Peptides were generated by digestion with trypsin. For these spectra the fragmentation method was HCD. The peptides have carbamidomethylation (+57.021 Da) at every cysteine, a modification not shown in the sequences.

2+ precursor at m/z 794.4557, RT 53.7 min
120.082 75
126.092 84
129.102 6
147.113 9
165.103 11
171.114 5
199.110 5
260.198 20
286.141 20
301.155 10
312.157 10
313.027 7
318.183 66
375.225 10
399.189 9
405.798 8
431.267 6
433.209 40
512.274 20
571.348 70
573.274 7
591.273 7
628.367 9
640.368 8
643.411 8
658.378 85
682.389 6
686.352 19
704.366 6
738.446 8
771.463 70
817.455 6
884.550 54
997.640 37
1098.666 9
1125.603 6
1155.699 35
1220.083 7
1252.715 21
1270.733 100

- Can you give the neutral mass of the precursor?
  1586.897 Da, the result of (m/z minus 1.00728) times 2.

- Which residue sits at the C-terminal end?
  Lysine [K].

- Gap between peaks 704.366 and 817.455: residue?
  The peaks are 113.089 apart, matching leucine or isoleucine (L/I) with residue mass 113.084.

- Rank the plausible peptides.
  (carb)-FKNGTLILSPVDIK [fairly confident, 85%]

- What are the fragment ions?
  120.082 [F immonium], 129.102 [y1-H2O], 147.113 [y1], 260.198 [y2], 312.157 [internal-PVD], 375.225 [y3], 399.189 [internal-SPVD], 571.348 [y5], 573.274 [b5-H2O], 640.368 [y6-H2O], 658.378 [y6], 704.366 [b6], 771.463 [y7], 817.455 [b7], 884.550 [y8], 997.640 [y9], 1098.666 [y10], 1155.699 [y11], 1252.715 [y12-NH3]